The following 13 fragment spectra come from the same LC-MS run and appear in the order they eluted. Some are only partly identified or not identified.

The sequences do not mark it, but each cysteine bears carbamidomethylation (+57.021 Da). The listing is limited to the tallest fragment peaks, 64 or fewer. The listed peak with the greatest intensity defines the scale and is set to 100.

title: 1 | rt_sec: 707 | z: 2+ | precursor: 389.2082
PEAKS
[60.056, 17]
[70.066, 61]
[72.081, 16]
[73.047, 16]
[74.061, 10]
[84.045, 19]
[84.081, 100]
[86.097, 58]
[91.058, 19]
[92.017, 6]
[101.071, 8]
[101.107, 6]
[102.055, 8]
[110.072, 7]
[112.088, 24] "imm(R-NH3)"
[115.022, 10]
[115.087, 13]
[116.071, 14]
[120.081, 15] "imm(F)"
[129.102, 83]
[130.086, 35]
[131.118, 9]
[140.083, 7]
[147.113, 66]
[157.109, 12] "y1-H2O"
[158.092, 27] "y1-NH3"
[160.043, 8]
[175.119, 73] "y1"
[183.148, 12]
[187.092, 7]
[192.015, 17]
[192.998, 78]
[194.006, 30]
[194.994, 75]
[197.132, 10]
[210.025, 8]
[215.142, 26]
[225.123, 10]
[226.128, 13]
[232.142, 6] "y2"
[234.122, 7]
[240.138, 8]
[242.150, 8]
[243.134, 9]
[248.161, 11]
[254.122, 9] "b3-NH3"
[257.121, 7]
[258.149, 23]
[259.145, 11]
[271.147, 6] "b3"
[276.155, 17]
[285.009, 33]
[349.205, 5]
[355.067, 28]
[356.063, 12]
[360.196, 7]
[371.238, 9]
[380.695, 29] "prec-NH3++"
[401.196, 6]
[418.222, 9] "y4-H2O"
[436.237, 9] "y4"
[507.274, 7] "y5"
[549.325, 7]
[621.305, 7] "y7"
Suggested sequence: RGGAFGGR
Probability correct: 70%
Other possibilities: other (confidence 30%)

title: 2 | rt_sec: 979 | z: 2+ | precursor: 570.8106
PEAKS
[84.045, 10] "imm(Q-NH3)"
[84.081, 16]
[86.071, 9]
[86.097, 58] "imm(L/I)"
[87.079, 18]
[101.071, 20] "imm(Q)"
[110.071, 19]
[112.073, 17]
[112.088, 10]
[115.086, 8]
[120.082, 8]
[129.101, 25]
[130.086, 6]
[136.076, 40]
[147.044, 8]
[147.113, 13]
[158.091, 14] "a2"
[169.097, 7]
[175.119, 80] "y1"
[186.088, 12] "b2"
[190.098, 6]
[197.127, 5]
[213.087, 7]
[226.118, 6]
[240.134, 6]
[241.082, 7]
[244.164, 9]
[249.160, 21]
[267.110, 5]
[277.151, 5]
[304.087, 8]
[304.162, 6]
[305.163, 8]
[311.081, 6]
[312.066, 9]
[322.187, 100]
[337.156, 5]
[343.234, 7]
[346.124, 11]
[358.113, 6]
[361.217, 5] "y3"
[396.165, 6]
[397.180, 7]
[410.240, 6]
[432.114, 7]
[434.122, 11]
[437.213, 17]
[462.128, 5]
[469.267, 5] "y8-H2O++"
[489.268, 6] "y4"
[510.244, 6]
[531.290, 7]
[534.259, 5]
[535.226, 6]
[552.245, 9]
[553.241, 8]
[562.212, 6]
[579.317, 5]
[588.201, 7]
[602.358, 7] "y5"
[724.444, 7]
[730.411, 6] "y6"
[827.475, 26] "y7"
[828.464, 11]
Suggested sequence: ANQPQLQSVR
Probability correct: 99%

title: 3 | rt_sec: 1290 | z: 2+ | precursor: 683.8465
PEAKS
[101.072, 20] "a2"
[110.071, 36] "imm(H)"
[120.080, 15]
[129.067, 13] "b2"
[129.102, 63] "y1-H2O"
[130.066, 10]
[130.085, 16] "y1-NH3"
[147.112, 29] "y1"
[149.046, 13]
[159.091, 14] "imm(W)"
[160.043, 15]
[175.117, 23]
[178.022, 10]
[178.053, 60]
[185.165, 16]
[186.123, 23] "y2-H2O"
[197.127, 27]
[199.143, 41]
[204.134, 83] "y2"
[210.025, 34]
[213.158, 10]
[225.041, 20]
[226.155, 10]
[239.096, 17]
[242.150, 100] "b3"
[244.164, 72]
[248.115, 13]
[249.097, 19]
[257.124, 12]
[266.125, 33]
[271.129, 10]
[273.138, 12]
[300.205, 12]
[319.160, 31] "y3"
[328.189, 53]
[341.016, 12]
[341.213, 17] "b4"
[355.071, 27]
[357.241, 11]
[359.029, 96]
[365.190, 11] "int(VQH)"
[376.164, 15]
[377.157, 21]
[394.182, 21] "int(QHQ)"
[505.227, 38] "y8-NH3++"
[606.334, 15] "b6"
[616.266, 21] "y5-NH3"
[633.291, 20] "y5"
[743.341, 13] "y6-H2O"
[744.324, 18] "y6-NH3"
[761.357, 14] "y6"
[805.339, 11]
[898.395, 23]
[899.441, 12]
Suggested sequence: GALVQHQQWDGK
Probability correct: 99%

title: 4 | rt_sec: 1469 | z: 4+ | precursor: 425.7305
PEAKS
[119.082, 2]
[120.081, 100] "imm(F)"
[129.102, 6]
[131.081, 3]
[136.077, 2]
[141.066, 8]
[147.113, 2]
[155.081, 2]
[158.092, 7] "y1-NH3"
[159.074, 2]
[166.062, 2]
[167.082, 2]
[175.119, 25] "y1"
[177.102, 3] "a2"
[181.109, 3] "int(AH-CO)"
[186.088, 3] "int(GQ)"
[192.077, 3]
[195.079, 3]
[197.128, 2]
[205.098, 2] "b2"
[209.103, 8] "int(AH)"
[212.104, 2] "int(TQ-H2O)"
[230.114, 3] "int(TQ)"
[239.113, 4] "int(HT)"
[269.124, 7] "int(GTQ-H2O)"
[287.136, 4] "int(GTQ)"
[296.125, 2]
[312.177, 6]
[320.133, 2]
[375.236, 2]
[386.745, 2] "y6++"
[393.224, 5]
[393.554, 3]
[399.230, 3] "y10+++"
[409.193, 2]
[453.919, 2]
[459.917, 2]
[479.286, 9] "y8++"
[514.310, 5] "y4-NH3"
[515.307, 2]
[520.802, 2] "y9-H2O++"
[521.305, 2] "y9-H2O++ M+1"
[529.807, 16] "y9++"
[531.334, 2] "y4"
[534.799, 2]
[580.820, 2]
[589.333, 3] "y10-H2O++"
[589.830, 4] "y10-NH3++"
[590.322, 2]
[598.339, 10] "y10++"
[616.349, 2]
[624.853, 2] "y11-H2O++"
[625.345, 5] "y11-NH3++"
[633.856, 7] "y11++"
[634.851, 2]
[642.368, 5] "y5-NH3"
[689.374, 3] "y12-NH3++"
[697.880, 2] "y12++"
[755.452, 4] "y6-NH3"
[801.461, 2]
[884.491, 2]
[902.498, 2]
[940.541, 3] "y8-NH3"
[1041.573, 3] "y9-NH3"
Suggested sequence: FGTQAHTGQLQSIRR
Probability correct: 99%

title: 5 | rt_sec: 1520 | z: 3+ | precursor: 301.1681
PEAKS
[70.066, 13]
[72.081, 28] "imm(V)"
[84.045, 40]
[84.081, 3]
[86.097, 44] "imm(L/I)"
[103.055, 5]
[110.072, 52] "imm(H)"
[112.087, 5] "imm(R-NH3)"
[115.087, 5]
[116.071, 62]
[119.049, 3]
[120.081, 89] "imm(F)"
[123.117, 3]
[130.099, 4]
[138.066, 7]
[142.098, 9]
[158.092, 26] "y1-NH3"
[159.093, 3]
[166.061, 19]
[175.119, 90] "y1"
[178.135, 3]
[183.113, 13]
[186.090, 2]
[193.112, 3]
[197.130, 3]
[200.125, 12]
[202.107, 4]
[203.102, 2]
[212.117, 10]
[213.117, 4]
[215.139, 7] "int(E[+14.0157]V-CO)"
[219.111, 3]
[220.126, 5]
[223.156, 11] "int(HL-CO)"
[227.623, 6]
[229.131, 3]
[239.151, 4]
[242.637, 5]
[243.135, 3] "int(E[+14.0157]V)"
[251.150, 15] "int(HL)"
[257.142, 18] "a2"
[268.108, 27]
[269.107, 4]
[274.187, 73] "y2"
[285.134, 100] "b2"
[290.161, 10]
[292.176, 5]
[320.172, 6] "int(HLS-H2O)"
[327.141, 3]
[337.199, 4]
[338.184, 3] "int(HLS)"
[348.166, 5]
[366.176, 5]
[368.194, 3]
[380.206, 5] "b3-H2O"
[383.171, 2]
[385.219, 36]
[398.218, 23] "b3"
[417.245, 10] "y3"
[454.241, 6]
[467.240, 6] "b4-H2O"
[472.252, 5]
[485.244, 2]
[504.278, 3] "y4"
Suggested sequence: FHLSE[+14.0157]VR
Probability correct: 90%

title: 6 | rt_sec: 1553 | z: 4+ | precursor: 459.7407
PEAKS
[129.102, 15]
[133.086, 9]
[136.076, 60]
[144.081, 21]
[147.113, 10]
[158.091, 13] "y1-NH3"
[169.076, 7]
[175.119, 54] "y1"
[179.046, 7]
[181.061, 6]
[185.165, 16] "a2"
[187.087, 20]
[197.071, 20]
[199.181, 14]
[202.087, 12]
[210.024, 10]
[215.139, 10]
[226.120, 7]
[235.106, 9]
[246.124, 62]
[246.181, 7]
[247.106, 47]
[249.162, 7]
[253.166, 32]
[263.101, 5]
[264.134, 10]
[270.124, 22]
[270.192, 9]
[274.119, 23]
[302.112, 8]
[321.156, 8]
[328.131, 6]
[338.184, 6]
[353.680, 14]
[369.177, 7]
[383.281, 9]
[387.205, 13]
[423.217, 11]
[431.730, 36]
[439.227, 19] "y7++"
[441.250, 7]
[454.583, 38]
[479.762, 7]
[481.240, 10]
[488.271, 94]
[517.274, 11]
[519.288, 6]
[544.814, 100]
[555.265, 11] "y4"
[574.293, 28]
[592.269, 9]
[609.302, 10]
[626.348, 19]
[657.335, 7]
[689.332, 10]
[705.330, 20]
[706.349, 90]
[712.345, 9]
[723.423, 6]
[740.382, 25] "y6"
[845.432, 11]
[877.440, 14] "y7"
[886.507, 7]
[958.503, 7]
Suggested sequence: VLEDFVE[+14.0157]IHGKHNER
Probability correct: 15%
Other possibilities: VLE[+14.0157]DFVEIHGKHNER (confidence 15%); VLED[+14.0157]FVEIHGKHNER (confidence 5%); other (confidence 65%)
Same sequence; the site is what is uncertain.

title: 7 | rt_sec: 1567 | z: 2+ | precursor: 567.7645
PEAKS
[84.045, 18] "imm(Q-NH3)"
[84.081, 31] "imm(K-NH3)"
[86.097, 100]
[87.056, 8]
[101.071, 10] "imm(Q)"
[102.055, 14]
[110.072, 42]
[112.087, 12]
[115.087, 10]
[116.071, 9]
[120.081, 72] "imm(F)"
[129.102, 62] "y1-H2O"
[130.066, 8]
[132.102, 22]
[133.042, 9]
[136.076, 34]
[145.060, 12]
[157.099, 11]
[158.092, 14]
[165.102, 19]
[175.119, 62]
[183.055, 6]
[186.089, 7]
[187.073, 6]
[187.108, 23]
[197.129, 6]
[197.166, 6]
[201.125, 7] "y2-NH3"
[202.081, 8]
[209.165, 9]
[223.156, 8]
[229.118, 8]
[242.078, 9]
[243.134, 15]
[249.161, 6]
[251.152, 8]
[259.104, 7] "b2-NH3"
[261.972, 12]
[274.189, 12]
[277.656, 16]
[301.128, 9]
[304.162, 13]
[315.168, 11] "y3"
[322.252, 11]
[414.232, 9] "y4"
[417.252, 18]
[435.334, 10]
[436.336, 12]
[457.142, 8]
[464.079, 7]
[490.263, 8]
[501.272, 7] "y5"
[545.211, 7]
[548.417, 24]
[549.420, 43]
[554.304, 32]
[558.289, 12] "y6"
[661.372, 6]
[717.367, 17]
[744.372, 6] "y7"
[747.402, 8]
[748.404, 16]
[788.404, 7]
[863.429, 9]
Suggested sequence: FQDWGSVD[-18.0106]AK
Probability correct: 30%
Other possibilities: other (confidence 70%)

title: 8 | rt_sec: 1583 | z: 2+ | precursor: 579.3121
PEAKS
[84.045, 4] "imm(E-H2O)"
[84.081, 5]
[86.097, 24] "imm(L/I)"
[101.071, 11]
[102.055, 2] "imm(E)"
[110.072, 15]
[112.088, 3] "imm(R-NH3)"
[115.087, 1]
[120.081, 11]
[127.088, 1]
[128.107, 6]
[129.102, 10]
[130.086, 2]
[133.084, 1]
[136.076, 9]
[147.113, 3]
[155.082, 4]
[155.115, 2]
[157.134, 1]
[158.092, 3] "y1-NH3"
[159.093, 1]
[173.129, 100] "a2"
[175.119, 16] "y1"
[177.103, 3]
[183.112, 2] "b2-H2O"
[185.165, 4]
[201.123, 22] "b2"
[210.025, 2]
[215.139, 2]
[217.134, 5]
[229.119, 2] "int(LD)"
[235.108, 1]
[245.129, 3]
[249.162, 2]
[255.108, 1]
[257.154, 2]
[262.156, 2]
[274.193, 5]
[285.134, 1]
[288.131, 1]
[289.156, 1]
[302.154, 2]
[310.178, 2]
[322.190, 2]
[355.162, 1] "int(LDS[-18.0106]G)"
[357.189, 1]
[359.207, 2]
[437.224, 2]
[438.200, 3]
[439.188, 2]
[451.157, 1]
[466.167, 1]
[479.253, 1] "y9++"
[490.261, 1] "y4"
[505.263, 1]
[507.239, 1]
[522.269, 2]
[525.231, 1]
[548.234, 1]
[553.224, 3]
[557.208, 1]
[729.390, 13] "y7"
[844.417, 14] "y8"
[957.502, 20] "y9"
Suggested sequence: TVLDS[-18.0106]GISEVR
Probability correct: 75%
Other possibilities: TVLDSGISE[-18.0106]VR (confidence 5%); other (confidence 20%)
Same sequence; the site is what is uncertain.

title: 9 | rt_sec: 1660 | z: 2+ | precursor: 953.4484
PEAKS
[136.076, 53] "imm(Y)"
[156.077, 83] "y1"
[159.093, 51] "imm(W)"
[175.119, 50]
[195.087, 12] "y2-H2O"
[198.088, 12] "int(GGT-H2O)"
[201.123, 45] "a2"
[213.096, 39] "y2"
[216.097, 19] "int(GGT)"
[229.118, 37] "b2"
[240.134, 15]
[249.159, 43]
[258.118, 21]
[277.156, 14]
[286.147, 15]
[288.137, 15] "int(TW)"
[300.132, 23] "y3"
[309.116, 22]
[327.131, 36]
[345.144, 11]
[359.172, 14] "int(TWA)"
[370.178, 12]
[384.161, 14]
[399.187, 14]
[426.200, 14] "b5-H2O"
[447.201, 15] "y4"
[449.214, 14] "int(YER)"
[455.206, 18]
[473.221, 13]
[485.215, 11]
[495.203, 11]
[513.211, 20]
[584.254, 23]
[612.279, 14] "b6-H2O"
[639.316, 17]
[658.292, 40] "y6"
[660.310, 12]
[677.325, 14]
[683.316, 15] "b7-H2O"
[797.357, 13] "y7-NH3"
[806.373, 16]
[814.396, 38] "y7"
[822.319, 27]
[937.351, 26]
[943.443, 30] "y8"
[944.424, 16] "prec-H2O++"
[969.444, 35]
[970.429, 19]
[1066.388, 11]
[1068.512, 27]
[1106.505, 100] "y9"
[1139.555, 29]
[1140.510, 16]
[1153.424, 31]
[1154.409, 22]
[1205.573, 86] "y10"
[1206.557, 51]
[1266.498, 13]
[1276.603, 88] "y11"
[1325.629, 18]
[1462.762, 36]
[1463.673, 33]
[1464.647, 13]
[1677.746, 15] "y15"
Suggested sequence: VEGGTWAVYERPNFSGH
Probability correct: 99%

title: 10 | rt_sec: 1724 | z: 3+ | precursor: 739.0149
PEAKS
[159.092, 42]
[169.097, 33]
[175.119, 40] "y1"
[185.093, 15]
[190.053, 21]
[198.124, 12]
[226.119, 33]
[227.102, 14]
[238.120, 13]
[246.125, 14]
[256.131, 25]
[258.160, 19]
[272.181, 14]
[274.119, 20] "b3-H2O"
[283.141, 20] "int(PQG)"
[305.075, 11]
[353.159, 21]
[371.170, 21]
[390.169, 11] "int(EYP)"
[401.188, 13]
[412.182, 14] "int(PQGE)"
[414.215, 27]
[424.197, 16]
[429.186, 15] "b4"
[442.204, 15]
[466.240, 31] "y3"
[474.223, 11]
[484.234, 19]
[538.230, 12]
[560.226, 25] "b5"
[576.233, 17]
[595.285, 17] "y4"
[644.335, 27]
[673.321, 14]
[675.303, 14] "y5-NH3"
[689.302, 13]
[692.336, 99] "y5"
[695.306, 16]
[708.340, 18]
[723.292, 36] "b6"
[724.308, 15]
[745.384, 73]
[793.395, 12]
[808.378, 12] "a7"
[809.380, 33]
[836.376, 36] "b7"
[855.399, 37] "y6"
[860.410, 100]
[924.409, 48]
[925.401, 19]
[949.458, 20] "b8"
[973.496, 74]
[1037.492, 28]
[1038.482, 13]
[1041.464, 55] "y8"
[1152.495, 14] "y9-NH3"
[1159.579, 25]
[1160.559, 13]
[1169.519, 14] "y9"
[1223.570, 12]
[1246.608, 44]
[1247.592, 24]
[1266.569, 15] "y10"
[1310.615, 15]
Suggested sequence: FSGHMYILPQGEYPEYQR
Probability correct: 99%

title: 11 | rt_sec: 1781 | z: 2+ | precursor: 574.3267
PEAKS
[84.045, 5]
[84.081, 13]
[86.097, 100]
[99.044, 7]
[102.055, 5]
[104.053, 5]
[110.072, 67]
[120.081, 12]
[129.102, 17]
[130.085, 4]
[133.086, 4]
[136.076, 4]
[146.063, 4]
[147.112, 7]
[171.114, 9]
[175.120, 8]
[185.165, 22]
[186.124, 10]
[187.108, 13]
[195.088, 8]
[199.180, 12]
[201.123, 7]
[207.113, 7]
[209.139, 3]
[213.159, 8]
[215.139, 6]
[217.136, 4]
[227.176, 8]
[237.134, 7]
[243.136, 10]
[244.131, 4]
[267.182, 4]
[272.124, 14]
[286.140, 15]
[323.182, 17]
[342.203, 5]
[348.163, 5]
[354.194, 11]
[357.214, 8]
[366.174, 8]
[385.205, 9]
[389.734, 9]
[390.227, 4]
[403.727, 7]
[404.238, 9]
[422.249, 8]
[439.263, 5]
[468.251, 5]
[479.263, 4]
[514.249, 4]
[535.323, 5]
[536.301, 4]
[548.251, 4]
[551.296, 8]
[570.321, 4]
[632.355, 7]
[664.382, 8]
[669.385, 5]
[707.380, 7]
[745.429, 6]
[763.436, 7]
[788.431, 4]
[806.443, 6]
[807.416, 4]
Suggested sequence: none found

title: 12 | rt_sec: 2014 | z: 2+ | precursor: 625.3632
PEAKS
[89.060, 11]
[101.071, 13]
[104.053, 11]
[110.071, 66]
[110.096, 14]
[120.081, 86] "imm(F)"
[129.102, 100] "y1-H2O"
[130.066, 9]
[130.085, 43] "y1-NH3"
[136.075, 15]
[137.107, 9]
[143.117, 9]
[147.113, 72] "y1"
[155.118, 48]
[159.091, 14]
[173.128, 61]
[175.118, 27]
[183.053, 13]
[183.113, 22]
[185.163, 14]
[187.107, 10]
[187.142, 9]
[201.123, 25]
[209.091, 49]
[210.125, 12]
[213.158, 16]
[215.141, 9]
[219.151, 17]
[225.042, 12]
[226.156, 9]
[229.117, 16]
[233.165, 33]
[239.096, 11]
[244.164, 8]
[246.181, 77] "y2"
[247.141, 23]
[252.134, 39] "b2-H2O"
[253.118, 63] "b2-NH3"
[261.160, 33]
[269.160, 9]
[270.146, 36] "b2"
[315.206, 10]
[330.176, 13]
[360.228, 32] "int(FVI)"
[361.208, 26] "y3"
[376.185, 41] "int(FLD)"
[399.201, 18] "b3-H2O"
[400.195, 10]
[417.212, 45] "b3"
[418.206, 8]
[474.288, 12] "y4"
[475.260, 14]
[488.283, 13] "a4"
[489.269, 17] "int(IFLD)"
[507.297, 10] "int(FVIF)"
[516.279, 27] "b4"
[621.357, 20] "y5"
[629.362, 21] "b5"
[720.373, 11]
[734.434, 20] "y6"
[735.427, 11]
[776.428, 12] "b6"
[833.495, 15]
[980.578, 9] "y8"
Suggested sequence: [+26.0157]-DKFVIFLDVK
Probability correct: 85%
Other possibilities: other (confidence 15%)

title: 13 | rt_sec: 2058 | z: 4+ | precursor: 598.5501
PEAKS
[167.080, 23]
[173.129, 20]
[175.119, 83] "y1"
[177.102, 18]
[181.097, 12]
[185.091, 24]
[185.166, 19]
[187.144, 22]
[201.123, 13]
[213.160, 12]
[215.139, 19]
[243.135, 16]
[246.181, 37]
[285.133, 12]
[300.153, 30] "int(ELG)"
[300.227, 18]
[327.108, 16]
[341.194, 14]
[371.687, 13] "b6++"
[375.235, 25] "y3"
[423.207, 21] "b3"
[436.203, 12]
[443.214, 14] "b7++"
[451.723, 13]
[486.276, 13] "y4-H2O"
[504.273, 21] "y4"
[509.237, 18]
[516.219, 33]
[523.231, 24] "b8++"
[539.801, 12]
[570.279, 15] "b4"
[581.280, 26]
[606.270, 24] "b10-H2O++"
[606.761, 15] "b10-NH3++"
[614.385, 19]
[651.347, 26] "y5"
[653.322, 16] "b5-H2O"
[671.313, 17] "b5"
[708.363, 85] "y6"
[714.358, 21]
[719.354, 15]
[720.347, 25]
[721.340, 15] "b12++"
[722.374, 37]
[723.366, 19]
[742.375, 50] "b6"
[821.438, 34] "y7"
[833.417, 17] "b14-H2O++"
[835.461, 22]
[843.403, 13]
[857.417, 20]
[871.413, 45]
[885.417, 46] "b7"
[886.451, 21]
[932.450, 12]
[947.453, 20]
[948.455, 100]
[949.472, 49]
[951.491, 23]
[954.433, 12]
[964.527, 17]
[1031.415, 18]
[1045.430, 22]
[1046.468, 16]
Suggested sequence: RHEFTAE[+14.0157]CPSVLELGFETVR
Probability correct: 70%
Other possibilities: RHEFTAECPSVLE[+14.0157]LGFETVR (confidence 15%); other (confidence 15%)
Same sequence; the site is what is uncertain.

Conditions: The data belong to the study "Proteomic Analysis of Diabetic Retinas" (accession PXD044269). Sampled organism(s): Mus musculus. Proteolysis: trypsin. Measured on LTQ Orbitrap Velos (HCD).